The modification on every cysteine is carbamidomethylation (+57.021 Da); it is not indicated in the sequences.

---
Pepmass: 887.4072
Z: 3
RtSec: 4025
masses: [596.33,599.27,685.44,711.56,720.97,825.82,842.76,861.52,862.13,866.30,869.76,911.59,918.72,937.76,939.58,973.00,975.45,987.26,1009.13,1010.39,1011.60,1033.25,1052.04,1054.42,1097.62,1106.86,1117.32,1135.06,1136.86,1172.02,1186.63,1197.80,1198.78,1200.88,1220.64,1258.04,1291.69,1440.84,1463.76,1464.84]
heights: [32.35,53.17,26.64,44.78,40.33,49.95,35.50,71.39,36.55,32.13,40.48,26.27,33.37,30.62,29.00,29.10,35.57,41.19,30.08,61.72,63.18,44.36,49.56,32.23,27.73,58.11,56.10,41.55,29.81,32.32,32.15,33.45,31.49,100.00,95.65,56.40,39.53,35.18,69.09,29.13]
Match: SYYNLEKLWGDAPLADLDFGMNQ
Probability correct: 99%
Close rivals: n/a
Modified residues: none; Chemical formula: C121H174N28O38S; Calculated monoisotopic mass: 2659.2265 Da; From protein: Ribosomal silencing factor RsfS (rsfS, P54457); Protein's organism: Bacillus subtilis
Explained peaks: 1200.88: b21^2+; 1220.64: y11; 861.52: b15^2+; 1463.76: y14; 1011.60: b8; 1010.39: y9 or y18^2+; 1106.86: b19^2+; 1258.04: b22^2+; 1033.25: b18^2+; 1135.06: b20^2+; 720.97: b12^2+; 1291.69: y12; 975.45: b17^2+; 1440.84: b12; 1197.80: b9; 596.33: y5; 1198.78: b9 M+1; 1464.84: y14 M+1; 939.58: y8; 1097.62: b19-18^2+; 685.44: b11^2+

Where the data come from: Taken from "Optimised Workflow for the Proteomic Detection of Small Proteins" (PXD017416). Sample: Bacillus subtilis subsp. subtilis str. 168. The sample: strain: 168 trp+; material: cells (intracellular proteins); extract: Arg-C digest; method: LTQ Orbitrap Elite, CID. The technique used to fragment the peptides was CID. Expect fragment mass errors of up to 0.5 m/z.